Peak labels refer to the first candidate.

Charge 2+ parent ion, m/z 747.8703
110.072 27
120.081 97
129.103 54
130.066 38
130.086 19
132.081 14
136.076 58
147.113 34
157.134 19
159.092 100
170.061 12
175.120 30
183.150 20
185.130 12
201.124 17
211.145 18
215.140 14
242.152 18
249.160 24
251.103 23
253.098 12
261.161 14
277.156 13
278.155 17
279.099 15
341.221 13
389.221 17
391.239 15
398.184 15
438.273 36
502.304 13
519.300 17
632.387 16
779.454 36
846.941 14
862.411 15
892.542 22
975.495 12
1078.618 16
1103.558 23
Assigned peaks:
175.12  y1
862.41  y7
975.50  y8
1103.56  y10
279.10  b2
251.10  a2
136.08  imm Y
Best match: DYIGALMELAQDR
Conf.: 0.90
Modifications: none | Theoretical neutral mass: 1493.7184 Da | Mass error: +5.1 ppm | Cleavages seen: 5 of 12 | Stretches of unproven order: D1-Y2, G4-A5, M7-D12
Likely also present: WTQWIFLQLMK, charge 2, m/z 747.41; its peaks: y1 147.11, y2 278.16, y3 391.24, y4 519.30, y5 632.39, y6 779.45, y7 892.54, y8 1078.62

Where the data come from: Protein digestion was performed with trypsin. Fragment ions were generated by HCD.